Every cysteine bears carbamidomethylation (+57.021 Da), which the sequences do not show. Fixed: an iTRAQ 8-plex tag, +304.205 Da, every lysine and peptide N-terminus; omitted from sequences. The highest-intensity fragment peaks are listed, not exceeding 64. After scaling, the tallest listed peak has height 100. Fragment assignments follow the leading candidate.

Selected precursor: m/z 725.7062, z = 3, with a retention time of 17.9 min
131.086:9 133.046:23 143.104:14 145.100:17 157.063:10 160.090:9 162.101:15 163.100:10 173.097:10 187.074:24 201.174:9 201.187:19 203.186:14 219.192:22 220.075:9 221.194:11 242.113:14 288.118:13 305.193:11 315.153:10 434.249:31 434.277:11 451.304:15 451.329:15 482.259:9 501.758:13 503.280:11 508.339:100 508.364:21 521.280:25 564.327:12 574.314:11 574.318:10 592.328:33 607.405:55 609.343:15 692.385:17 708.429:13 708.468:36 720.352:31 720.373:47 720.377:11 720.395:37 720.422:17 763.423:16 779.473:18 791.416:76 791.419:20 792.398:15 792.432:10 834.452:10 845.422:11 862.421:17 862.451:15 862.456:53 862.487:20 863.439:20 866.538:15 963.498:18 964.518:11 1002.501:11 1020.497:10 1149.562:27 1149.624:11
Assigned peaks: 288.118 internal-TGE, 434.249 b(1), 503.280 b(2)-H2O, 508.339 y(2), 521.280 b(2), 564.327 a(3), 574.314 b(3)-H2O, 592.328 b(3), 607.405 y(3), 692.385 a(4), 708.468 y(4), 720.377 b(4), 763.423 a(5), 791.419 b(5), 792.398 y(13)++, 834.452 a(6), 845.422 b(6)-NH3, 862.421 y(15)-H2O++, 862.456 b(6), 866.538 y(6), 963.498 b(7), 1002.501 b(8)-H2O, 1149.562 b(9)
Suggested sequence: ESAQAATGECSATVGK (confidence 99%)
Precursor error: -6.0 ppm; Explained intensity: 45%; Cleavages seen: 12 of 15; From protein: Cystatin kininogen-type domain-containing protein (KNG1, A0ABI7ZEX4); Protein positions: 98-113; Species: Felis catus

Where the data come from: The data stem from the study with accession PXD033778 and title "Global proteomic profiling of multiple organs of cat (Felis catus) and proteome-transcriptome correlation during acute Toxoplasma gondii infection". The sample originates from Felis catus. Sample conditions: time: 7 days post-infection. Proteins were subjected to digestion with trypsin. MS used: TripleTOF 5600.